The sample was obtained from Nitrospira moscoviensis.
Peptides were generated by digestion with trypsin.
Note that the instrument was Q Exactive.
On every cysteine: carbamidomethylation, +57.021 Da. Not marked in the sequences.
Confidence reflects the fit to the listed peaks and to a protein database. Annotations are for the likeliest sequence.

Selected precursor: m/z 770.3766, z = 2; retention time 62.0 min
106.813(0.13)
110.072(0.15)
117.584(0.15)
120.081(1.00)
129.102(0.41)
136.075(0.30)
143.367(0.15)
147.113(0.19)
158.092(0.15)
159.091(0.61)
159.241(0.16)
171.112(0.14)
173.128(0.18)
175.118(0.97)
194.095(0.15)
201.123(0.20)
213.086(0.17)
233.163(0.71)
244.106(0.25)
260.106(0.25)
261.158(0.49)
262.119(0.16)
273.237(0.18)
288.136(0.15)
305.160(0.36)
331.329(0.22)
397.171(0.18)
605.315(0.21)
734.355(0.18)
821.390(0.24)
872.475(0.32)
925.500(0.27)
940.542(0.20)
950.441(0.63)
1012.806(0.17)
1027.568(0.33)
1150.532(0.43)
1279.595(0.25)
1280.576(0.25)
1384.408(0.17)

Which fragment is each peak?
mz,ion
175.118,y1 +R
605.315,y5
734.355,y6 +E
821.390,y7 +S
950.441,y8 +E
1150.532,y10 +TV
1279.595,y11 +E
261.158,b2 +LF
158.092,y1-NH3
233.163,a2
173.128,int TV-CO
201.123,int TV
120.081,F immonium

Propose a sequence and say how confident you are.
- LFETVESESETLR [99%]

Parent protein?
histidine kinase (NITMOv2_4540, A0A0K2GJ87), residues 422 to 434.